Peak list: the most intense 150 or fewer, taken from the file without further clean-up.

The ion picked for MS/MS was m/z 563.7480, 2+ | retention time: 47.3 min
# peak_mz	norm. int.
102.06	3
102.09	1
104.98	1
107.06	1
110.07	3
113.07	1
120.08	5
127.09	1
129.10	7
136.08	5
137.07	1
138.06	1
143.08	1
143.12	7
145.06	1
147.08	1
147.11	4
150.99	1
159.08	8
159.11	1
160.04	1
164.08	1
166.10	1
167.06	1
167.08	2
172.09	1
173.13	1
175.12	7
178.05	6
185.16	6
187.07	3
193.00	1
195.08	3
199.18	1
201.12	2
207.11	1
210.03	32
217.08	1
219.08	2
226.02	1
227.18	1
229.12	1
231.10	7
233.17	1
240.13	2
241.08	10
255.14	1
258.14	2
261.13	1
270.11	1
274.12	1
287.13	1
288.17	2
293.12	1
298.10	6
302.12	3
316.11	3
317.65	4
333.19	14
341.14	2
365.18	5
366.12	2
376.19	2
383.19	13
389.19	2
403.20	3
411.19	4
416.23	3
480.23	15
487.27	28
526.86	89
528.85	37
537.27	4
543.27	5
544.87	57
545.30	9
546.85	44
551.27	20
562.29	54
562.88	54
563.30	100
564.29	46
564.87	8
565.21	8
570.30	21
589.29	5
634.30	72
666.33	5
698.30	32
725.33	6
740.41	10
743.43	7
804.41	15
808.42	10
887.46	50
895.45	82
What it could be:
1. EEGIM(+15.99)AM(+15.99)WK (strong)
Modifications: oxidation on M5 and oxidation on M7 | Elemental formula: C48H75N11O16S2 | Mass error: -1.8 ppm | Matched intensity: 22% | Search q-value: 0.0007 | Protein match: Uncharacterized protein (CHLRE_06g260200v5, A8HXK7) | Position in protein: 262-270 | Protein's organism: Chlamydomonas reinhardtii | Order not shown by the fragments: E1-G3
Marked peaks:
147.11: y1
333.19: y2
480.23: y3
551.27: y4
698.30: y5
316.11: b3
129.10: y1-H2O
416.23: y3-CH4SO
487.27: y4-CH4SO
634.30: y5-CH4SO
341.14: y5-NH3^2
804.41: y7-CH4SO
241.08: b2-H2O
298.10: b3-H2O
411.19: b4-H2O
102.06: a1
231.10: a2

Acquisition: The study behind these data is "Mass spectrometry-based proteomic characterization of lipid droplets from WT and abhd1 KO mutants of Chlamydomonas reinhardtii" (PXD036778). Organism(s): Chlamydomonas reinhardtii. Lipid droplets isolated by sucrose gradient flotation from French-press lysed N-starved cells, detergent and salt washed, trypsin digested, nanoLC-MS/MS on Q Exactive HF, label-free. The sample: material: isolated lipid droplets; treatment: nitrogen starvation; genotype: wild type. Digestion: trypsin. Spectra were acquired on Q Exactive HF.